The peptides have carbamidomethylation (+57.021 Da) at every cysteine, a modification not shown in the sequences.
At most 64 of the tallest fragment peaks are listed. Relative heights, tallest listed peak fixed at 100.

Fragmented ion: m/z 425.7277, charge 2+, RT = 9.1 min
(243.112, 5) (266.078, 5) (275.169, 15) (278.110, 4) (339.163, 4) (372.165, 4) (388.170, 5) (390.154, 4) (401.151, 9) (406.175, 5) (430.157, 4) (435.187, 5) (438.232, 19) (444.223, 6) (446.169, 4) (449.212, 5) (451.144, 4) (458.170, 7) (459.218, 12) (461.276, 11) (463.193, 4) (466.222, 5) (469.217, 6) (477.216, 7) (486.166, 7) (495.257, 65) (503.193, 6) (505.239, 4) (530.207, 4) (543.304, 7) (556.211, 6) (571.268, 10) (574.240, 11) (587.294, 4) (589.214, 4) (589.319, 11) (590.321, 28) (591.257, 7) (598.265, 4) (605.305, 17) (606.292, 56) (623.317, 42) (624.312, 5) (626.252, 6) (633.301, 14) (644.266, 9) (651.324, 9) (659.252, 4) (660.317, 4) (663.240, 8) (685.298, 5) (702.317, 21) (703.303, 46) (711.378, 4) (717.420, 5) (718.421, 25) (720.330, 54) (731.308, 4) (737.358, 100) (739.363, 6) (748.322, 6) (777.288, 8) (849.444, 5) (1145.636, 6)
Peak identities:
275.169 y3
339.163 b3-NH3
406.175 int(QGYG)
438.232 y4
463.193 int(NQGY)
495.257 y5
605.305 a6
606.292 y6-NH3
623.317 y6
633.301 b6
720.330 y7-NH3
737.358 y7
Top candidate: LNQGYGAK
Match confidence: 99%
Modifications: none
Error: +7.5 ppm
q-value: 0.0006
Residues the ladder does not order: A7-K8

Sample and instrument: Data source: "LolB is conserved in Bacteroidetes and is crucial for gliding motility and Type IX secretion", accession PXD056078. organism=Flavobacterium johnsoniae. The peptides come from proteins digested with trypsin. Data acquired on timsTOF Pro.